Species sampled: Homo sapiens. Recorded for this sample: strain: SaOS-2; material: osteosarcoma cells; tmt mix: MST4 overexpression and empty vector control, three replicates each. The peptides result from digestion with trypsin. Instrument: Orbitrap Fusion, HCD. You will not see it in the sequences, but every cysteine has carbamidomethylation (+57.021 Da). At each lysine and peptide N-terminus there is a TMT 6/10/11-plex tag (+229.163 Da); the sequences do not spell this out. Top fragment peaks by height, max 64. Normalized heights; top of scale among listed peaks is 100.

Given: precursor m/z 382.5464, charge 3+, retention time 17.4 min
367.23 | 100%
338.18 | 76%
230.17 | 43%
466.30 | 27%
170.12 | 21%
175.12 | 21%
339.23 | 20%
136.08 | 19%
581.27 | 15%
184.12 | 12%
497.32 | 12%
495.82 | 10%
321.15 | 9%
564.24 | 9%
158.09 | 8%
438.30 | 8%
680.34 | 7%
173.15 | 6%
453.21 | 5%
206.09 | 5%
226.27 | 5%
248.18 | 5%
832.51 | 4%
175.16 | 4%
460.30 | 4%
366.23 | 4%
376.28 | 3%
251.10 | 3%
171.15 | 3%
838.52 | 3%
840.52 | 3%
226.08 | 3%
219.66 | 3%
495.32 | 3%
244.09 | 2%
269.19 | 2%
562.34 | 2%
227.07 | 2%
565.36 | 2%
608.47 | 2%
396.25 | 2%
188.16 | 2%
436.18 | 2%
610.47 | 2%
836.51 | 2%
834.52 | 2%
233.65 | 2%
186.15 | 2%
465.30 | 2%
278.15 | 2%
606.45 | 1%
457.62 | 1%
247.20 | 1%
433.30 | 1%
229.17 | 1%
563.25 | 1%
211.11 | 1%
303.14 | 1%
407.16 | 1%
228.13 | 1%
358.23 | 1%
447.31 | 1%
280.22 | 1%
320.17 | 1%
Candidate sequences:
* HVVQDYR: near certain, 99%
Theoretical neutral mass: 1144.6192 Da | Mass error: -1.6 ppm | Matched intensity: 73% | From protein: Beta/gamma crystallin domain-containing protein 1 (CRYBG1, Q9Y4K1) | Precursor neutral mass: 1144.617 Da
Matched peaks:
- 367.23: b1+
- 338.18: y2+
- 230.17: cleaved tag
- 466.30: b2+
- 175.12: y1+
- 339.23: a1+
- 136.08: imm. Y
- 581.27: y4+
- 184.12: b1++
- 321.15: y2-NH3+
- 564.24: y4-NH3+
- 158.09: y1-NH3+
- 438.30: a2+
- 680.34: y5+
- 453.21: y3+
- 244.09: internal QD
- 565.36: b3+
- 436.18: y3-NH3+
- 233.65: b2++
- 563.25: y4-H2O+
- 228.13: internal VQ